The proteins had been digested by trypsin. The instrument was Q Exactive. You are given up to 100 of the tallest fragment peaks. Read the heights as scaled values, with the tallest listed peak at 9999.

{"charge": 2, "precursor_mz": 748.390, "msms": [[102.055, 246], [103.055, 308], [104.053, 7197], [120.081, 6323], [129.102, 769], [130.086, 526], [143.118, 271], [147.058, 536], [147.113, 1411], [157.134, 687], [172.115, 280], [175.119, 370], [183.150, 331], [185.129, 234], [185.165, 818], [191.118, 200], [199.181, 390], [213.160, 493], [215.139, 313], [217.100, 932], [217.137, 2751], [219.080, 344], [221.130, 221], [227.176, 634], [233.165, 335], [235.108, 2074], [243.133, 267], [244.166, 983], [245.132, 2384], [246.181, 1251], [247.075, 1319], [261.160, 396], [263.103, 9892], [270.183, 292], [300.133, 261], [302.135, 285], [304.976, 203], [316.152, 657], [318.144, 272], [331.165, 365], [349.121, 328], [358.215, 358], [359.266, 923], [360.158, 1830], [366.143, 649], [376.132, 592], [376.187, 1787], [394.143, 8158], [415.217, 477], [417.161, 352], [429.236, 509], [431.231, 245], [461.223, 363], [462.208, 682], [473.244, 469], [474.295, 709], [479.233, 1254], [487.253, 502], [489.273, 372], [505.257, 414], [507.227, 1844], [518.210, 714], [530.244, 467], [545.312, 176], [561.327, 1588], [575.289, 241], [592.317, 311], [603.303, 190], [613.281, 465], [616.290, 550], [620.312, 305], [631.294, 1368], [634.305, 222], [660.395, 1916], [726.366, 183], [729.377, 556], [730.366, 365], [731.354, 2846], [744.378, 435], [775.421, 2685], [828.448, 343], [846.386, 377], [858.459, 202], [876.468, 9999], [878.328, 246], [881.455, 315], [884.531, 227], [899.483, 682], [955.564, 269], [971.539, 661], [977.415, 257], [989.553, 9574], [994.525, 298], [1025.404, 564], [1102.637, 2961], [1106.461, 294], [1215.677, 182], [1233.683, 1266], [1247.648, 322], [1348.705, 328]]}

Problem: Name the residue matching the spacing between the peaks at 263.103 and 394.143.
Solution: Peak-to-peak difference 131.040; matches methionine (M), residue mass 131.040.

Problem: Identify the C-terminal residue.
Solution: Lysine (K).

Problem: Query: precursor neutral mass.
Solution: 1494.765 Da, i.e. (m/z − 1.00728) × 2.

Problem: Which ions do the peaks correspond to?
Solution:
imm(M): 104.05
imm(F): 120.08
y1-18: 129.10
y1-17: 130.09
y1: 147.11
int IV-28: 185.17
int LL-28: 199.18
int IV: 213.16
int LT: 215.14
int ML-28: 217.14
int DM-28: 219.08
int LL: 227.18
a2: 235.11
int ML: 245.13
y2: 246.18
int DM: 247.08
b2: 263.10
int DVS: 302.14
int TDV: 316.15
int MLL: 358.22
y3: 359.27
int DML: 360.16
b3-18: 376.13
b3: 394.14
int VSDI: 415.22
int DVSD: 417.16
int LTDV: 429.24
int DMLL: 473.24
y4: 474.30
a4: 479.23
b4: 507.23
y5: 561.33
a5: 592.32
b5: 620.31
y6: 660.40
y7: 775.42
y8-18: 858.46
y8: 876.47
y9-18: 971.54
y9: 989.55
y10: 1102.64
y11-18: 1215.68
y11: 1233.68
y12: 1348.71

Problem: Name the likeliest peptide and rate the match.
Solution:
- FDMLLTDVSDIVK (confidence 99%)